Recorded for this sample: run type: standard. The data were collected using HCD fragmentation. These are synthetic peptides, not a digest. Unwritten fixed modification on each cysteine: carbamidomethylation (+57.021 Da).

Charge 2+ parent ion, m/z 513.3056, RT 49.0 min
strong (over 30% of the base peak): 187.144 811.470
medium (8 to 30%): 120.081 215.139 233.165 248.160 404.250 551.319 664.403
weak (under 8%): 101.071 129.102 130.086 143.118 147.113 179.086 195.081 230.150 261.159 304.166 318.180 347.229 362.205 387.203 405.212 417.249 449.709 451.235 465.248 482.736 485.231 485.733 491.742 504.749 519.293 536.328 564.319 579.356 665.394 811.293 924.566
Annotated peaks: 120.081 imm F; 129.102 y1-18; 130.086 y1-17; 147.113 y1; 187.144 a2; 215.139 b2; 230.150 y2-18; 233.165 int LF-28; 248.160 y2; 261.159 int LF; 304.166 int FGV; 318.180 int IFG; 347.229 y3; 362.205 b3; 404.250 y4; 405.212 int FGVT; 417.249 int IFGV; 465.248 int FIFG; 551.319 y5; 664.403 y6; 811.470 y7
Potential peptides: {"TLFIFGVTK": "99%"}
PTMs: none
Theoretical neutral mass: 1024.5957 Da
Error: +0.9 ppm
Stretches of unproven order: T1-L2